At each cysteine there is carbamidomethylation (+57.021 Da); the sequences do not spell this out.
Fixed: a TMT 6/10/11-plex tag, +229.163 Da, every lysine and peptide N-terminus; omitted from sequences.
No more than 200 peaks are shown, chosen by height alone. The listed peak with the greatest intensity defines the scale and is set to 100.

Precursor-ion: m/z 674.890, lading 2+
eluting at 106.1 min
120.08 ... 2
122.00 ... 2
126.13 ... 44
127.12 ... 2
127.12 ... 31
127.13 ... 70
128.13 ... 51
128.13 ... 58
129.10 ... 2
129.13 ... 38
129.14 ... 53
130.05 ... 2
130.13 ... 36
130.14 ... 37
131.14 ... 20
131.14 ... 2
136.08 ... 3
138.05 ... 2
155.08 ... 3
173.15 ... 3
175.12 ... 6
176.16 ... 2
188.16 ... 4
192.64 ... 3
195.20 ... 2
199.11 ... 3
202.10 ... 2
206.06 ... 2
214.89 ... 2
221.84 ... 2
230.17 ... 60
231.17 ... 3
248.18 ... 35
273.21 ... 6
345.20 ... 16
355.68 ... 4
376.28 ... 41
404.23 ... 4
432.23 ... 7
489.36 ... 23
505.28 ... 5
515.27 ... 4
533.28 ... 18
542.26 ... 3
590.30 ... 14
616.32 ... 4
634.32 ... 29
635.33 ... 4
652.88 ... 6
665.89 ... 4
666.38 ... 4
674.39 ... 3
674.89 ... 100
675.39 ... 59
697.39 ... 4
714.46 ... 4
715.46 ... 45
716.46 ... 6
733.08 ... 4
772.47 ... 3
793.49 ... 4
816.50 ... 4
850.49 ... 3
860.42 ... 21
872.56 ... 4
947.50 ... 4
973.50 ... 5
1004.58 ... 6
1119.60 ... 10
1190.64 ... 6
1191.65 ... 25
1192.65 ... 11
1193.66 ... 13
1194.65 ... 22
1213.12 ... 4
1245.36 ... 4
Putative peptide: DSTTPEIK, 99%
Modified residues: only the fixed ones
Backbone bonds with an ion: 6 of 7
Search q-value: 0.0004
Measured neutral mass: 1347.765 Da
Residues whose order the peaks leave open: P5-E6
Ions assigned: 126.13 tag reporter, 127.12 tag reporter, 127.12 tag reporter, 127.13 tag reporter, 128.13 tag reporter, 128.13 tag reporter, 129.13 tag reporter, 129.14 tag reporter, 130.13 tag reporter, 130.14 tag reporter, 131.14 tag reporter, 131.14 tag reporter, 199.11 internal TP, 230.17 whole tag, 231.17 whole tag 13C, 345.20 b1, 376.28 y1, 404.23 a2, 432.23 b2, 489.36 y2, 505.28 a3, 515.27 b3-H2O, 533.28 b3, 616.32 b4-H2O, 634.32 b4, 635.33 b4 13C, 665.89 parent-H2O++, 666.38 parent-H2O++ 13C, 674.89 parent++, 675.39 parent++ 13C, 715.46 y4, 716.46 y4 13C, 816.50 y5, 860.42 b6, 973.50 b7, 1004.58 y7

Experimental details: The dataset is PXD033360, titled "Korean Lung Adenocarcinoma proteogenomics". This sample is of Homo sapiens origin. Experimental condition: material: lung tissue; clinical group: never-smoker lung adenocarcinoma without EGFR or ALK alteration; extract: tryptic peptides, high-pH reversed-phase fraction, global proteome; fraction: 24. Digestion was done with trypsin. Mass spectrometer Q Exactive, fragmentation HCD.